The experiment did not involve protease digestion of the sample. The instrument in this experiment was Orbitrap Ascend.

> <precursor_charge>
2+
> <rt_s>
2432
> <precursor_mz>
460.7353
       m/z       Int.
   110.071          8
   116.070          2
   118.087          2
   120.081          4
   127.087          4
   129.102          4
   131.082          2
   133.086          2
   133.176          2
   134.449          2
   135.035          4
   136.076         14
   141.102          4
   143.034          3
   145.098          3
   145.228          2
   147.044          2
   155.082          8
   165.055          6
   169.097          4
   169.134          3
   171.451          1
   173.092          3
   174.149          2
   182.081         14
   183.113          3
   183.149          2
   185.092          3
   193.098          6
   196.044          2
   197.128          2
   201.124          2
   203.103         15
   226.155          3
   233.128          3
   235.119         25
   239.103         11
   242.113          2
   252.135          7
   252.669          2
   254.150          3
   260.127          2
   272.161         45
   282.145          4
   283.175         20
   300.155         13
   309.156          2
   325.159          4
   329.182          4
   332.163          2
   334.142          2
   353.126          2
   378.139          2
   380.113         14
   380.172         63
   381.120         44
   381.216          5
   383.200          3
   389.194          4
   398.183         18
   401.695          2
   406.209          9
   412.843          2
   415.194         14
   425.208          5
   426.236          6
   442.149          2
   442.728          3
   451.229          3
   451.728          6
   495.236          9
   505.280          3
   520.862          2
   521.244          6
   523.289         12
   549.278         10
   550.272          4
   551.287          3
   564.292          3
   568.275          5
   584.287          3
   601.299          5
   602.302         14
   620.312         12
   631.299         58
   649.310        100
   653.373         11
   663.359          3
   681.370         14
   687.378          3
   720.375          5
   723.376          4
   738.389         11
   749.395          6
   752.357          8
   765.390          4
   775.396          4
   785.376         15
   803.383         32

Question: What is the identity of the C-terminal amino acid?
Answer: That is valine (V).

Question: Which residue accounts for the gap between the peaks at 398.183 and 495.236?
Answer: The two peaks differ by 97.053; this matches proline (P), residue mass 97.053.

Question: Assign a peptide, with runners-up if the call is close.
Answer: HPYPPGPGV, probability 99%

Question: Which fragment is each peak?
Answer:
y1 118.087
y3 272.161
y4 329.182
y5 426.236
y6 523.289
b2 235.119
b3 398.183
b4 495.236
b6 649.310
b6++ 325.159
b8 803.383
y3-H2O 254.150
b3-H2O 380.172
b6-H2O 631.299
b8-H2O 785.376
precursor-H2O++ 451.728
internal PG-CO 127.087
internal PG 155.082
internal PPG 252.135
internal PGPG 309.156
internal PPGPG 406.209
imm H 110.071
imm Y 136.076

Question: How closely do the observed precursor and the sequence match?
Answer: The theoretical m/z is 460.7349, which gives an error of +0.9 ppm.

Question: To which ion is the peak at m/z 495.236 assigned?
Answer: mz=495.236; ion=b4; description=the first 4 residues (HPYP), charge 1+